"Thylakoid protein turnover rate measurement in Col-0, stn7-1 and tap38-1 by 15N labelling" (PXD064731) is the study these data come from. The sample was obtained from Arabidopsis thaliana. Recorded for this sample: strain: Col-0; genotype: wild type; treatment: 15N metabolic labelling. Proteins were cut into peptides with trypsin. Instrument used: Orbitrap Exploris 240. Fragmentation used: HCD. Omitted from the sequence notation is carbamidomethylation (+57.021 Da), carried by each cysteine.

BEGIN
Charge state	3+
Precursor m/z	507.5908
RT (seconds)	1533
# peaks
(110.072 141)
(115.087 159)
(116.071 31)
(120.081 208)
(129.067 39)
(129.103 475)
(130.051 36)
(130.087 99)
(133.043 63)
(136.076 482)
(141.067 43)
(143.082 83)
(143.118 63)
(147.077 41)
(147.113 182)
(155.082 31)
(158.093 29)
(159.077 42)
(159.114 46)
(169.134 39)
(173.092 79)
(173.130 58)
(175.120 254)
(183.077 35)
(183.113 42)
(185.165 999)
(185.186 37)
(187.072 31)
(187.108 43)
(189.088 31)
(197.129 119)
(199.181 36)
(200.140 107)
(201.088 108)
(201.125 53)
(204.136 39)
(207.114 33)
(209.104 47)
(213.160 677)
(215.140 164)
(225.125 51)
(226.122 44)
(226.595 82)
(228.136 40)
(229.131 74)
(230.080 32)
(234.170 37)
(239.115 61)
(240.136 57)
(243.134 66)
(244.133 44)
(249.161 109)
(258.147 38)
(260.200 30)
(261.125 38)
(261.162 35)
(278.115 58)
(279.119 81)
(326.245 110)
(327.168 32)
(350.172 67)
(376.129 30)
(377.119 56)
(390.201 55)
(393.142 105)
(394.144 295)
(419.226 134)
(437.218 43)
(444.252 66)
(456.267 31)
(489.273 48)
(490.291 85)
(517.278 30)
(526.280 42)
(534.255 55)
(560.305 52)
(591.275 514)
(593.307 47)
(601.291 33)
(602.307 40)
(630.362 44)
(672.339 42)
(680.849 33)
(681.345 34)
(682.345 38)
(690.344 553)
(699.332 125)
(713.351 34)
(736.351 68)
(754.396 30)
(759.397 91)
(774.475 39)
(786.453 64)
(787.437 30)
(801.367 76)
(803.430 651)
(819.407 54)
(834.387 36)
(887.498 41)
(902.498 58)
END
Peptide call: VSGTVLEGGCAVDKQ via the M+1 peak, probability 0.80
Neutral mass: 1519.751 Da (M+1 peak)
Explained peaks: 147.077 y1, 390.201 y3, 489.273 y4, 560.305 y5, 834.387 y8, 187.108 b2, 244.133 b3, 444.252 b5, 129.067 y1-H2O, 130.051 y1-NH3, 258.147 y2-NH3, 226.122 b3-H2O, 327.168 b4-H2O, 159.114 a2, 133.043 immonium C(cam)